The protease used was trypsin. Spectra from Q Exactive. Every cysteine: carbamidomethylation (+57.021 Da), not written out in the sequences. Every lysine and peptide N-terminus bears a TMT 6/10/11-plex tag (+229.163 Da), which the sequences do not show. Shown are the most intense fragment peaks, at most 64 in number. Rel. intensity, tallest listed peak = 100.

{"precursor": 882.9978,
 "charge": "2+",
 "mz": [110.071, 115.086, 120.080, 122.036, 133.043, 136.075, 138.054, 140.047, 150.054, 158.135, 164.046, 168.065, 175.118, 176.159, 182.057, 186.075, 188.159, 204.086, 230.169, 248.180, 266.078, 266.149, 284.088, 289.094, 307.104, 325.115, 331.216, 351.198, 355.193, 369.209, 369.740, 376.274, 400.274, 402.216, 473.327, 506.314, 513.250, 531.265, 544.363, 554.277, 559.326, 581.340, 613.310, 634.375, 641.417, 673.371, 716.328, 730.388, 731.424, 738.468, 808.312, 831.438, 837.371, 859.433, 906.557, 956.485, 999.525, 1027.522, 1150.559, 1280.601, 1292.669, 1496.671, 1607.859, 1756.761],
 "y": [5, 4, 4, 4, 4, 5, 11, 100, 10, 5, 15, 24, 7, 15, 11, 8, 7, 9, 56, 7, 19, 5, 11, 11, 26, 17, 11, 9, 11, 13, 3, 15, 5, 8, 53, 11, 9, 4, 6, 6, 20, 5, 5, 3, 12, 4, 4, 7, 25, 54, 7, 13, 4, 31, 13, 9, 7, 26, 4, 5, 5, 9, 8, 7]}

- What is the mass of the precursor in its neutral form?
  The value is 1763.981 Da, the product of (m/z − 1.00728) and 2.

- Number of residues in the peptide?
  Length: 13 residues.

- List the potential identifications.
  TLDNGEPAPPAPK (99%)

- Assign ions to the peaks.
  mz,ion
376.274,y1
473.327,y2
544.363,y3
641.417,y4
738.468,y5
906.557,y7
331.216,b1
559.326,b3
673.371,b4
730.388,b5
859.433,b6
956.485,b7
1027.522,b8
1292.669,b11
831.438,a6
999.525,a8
266.149,internal PAP
230.169,whole tag

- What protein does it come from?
  CCR4-NOT transcription complex subunit 11 (NEMVEDRAFT_v1g161349, A7RPS5), residues 430 to 442.

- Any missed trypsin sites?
  The peptide contains none.

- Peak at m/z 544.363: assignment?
  The ion y3 accounts for m/z 544.363: the last 3 residues (APK), charge 1+.

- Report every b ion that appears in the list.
  b1, b3, b4, b5, b6, b7, b8 and b11.